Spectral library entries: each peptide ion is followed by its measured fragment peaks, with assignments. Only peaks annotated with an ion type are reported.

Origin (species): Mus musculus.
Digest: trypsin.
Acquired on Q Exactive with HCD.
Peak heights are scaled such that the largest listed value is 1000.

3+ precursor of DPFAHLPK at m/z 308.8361
110.072=1000 <imm. H>; 120.081=870 <imm. F>; 129.102=839 <y1-H2O>
130.086=502 <y1-NH3>; 147.113=992 <y1>; 181.108=111 <internal AH-CO>
185.093=204 <a2>; 209.103=287 <internal AH>; 223.155=161 <internal HL-CO>
226.155=189 <y2-H2O>; 244.165=914 <y2>; 247.658=260 <y4++>
251.150=221 <internal HL>; 270.494=98 <y7+++>; 283.178=261 <y5++>
322.187=279 <internal AHL>; 356.171=365 <internal FAH>; 356.709=98 <y6++>
357.249=284 <y3>; 453.223=234 <internal PFAH>; 469.253=123 <internal FAHL>
494.308=97 <y4>; 565.343=109 <y5>; 712.410=44 <y6>
Chance of being right: 0.99